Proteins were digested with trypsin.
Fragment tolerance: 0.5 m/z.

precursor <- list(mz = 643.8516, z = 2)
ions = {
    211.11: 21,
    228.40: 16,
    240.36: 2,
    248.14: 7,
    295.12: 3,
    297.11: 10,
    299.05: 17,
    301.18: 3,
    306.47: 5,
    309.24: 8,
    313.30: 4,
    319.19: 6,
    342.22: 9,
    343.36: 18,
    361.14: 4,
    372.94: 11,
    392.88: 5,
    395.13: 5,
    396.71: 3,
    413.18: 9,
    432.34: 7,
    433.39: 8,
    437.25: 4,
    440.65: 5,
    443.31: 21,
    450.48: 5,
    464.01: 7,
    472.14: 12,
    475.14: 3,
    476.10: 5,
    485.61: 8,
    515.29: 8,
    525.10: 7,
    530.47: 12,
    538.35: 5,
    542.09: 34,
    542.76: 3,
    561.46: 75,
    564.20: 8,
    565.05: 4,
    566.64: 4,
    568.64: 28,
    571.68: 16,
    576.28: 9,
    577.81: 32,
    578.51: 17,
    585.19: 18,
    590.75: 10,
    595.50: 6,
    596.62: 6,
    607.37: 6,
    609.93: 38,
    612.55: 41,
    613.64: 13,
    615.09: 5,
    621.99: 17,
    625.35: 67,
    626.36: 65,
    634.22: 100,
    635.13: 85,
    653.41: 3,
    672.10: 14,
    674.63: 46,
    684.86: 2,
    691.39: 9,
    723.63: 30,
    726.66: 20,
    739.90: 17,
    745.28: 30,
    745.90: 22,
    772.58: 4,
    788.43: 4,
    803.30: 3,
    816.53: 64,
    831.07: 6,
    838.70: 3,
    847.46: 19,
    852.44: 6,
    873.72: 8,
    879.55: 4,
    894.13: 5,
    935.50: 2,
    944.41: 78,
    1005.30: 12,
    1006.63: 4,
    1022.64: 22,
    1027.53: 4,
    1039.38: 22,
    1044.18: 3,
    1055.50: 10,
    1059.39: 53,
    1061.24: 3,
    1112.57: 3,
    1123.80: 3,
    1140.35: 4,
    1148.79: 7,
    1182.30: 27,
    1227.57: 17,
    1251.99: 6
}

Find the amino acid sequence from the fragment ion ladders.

Taking the precursor at m/z 643.8516 with its charge of 2+, we get a neutral mass of 1285.689 Da.

Stepping through the y ions from the C-terminus, beginning from water plus a proton (19.018):
y2 248.14: +229.12 = a gap that may be D + N, or K/Q + T (this step gives no order)
y3 361.14: +113.00 = L/I
y4 432.34: +71.20 = A
y5 561.46: +129.12 = E
y6 674.63: +113.17 = L/I
y7 745.28: +70.65 = A
y8 816.53: +71.25 = A
y9 944.41: +127.88 = K/Q
y10 1059.39: +114.98 = D
Intact peptide (MH+) less the final y ion: 227.31 = a gap that may be A + R, or K/Q + V, or L/I + N (this step gives no order)

b fragments, read from the N-terminus, starting with one proton (1.007):
b? 542.09: +541.08 = a gap that this step does not resolve
b? 1039.38: +497.29 = a gap that this step does not resolve
Subtract the last b ion from the whole peptide (MH+, less water): 229.31 = a gap that may be D + N, or K/Q + T (this step gives no order)

Combined: [227.31 Da]D(K/Q)AALEAL[229.12 Da]. These steps give only the mass of each gap. Read L as L or I.

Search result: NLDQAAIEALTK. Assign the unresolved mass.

- NL: calculated 227.127, observed 227.31
- TK: calculated 229.143, observed 229.12
The whole peptide comes to 1285.688 Da, against 1285.689 measured.

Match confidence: 99%
Peak labels:
b2-NH3 211.11
y2 248.14
b3 or y3-H2O 343.36
y3 361.14
y4 432.34
a4 443.31
b5-NH3 525.10
y10 2+ 530.47
b5 542.09
y5 561.46
y6 674.63
y7 745.28
y8 816.53
y9 944.41
b10 1039.38
y10 1059.39
a11 1112.57